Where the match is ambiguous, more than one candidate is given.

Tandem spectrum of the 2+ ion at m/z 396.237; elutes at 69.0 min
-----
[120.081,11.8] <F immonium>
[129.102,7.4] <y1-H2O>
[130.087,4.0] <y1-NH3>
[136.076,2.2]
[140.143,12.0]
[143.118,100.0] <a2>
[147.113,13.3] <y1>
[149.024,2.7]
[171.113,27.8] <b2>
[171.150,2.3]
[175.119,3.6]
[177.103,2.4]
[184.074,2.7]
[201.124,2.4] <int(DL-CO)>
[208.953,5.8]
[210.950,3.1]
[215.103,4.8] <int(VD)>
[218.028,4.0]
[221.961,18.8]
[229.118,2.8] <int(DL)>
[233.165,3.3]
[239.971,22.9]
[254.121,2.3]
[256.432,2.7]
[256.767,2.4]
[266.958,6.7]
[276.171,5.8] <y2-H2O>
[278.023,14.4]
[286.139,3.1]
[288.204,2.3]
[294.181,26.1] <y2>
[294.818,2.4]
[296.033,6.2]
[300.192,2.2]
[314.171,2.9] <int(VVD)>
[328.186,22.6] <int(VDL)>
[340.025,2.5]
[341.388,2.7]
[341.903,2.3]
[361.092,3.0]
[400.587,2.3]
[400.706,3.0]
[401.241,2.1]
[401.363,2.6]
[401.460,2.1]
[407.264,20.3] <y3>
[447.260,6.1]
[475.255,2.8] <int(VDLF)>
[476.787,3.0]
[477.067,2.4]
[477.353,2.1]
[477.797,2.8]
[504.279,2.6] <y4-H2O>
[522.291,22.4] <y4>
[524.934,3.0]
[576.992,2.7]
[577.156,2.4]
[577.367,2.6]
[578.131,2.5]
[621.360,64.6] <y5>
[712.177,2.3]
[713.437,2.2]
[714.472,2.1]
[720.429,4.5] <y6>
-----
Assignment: AVVDLFK [99%]
Calculated monoisotopic mass: 790.4589 Da
Cleavages seen: 6 of 6
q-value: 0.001
Measured neutral mass: 790.459 Da
Order not fixed by the main ion series: none

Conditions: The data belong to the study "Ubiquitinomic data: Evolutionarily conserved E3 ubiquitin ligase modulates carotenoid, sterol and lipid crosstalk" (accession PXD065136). The sample was obtained from Phaffia rhodozyma. Experimental condition: strain: CBS 6938; material: cells; time: 12 h culture; extract: K-ε-GG ubiquitin remnant peptide enrichment. The peptides come from proteins digested with trypsin. Recorded with HCD fragmentation (instrument: Q Exactive HF-X).